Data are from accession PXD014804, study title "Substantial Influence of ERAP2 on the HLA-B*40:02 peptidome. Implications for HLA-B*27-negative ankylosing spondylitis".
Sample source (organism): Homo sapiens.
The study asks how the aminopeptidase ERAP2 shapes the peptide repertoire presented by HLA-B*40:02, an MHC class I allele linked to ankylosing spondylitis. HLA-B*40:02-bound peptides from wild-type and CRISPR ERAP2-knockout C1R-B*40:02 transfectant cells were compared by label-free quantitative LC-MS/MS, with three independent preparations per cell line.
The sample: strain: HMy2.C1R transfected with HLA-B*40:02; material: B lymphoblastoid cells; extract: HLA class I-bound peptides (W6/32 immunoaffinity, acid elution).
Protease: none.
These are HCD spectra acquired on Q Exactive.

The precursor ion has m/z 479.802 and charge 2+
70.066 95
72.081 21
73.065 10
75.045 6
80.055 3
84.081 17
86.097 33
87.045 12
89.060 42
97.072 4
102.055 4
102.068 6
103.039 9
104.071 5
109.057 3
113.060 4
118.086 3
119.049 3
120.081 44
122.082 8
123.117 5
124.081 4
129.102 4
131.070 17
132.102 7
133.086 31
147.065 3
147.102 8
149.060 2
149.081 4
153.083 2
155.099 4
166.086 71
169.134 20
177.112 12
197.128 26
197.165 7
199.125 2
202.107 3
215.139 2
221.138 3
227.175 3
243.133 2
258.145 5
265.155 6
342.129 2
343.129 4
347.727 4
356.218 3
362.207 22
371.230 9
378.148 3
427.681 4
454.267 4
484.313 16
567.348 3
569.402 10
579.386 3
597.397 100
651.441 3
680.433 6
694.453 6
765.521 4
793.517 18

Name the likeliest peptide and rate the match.
1. KEILIPVF, probability 99%

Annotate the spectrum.
  70.066 P immonium
  72.081 V immonium
  84.081 K-NH3 immonium
  86.097 L/I immonium
  102.055 E immonium
  120.081 F immonium
  166.086 y1
  169.134 int. PV-CO
  197.128 int. PV
  215.139 int. EI-CO
  227.175 int. IL
  243.133 int. EI
  258.145 b2
  265.155 y2
  347.727 b6^2
  356.218 int. EIL
  362.207 y3
  371.230 b3
  484.313 b4
  569.402 a5
  579.386 b5-H2O
  597.397 b5
  694.453 b6
  765.521 a7
  793.517 b7

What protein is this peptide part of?
ATP-citrate synthase (ACLY, P53396), residues 546 to 553.